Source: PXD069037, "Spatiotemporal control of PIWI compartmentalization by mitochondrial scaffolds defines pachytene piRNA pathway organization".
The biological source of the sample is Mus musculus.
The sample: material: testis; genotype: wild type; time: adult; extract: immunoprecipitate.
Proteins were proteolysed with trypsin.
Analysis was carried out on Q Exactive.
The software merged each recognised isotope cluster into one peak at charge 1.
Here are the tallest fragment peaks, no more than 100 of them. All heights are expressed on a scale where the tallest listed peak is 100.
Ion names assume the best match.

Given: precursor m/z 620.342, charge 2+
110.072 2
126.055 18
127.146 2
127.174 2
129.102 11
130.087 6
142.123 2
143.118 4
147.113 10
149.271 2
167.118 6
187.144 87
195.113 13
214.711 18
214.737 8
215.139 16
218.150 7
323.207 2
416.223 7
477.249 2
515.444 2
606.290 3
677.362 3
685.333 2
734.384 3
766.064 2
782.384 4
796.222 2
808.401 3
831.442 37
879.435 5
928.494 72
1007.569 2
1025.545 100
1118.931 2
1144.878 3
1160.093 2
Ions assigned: 129.10: y1-H2O, 130.09: y1-NH3, 147.11: y1, 167.12: PP-CO internal, 187.14: a2, 195.11: PP internal, 215.14: b2, 218.15: y2, 323.21: PPK internal, 416.22: y7²⁺, 477.25: y4, 606.29: y5, 677.36: PPPKEQ internal, 685.33: PKEQMA internal, 734.38: y6, 831.44: y7, 928.49: y8, 1025.55: y9
Assignment: TIPPPKEQMAK
Match probability: 0.99
PTMs: none | Elemental formula: C55H94N14O16S | Calculated mass: 1238.6693 Da | Explained intensity: 82% | Precursor neutral mass: 1238.669 Da | Specificity: one end was not made by the enzyme | Residues the ladder does not order: T1-I2, Q8-M9